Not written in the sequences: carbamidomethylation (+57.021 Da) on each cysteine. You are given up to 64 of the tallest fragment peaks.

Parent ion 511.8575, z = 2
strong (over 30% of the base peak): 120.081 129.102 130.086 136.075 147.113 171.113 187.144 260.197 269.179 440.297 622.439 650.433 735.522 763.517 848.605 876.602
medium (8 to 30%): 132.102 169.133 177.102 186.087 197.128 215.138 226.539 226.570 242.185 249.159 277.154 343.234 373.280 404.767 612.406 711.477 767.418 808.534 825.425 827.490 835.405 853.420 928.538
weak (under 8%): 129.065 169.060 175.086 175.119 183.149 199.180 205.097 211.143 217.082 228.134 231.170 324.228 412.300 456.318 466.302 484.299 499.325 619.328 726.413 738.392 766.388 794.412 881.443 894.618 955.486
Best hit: RLGIPILLK
Confidence in the match: firm
PTMs: none
Molecular formula: C49H91N13O10
Theoretical neutral mass: 1021.7012 Da
Bonds covered: 5 of 8
From protein: Thioredoxin reductase (Ferpe_0870, H9UBU1)
Observed mass: 1021.700 Da
Residues whose order the peaks leave open: R1-I4
Matched peaks: 129.10 y1-H2O, 130.09 y1-NH3, 147.11 y1, 242.19 y2-H2O, 260.20 y2, 269.18 b5 2+, 324.23 int IPI, 373.28 y3, 412.30 a4, 440.30 b4, 622.44 a6, 650.43 b6, 735.52 a7, 763.52 b7, 848.61 a8, 876.60 b8

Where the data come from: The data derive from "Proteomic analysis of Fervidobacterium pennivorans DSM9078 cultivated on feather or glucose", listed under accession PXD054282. The sample was taken from Fervidobacterium pennivorans DSM 9078. Recorded for this sample: strain: DSM 9078; genome: CP003260. Proteolysis: trypsin. Instrument for these spectra: Orbitrap Exploris 480.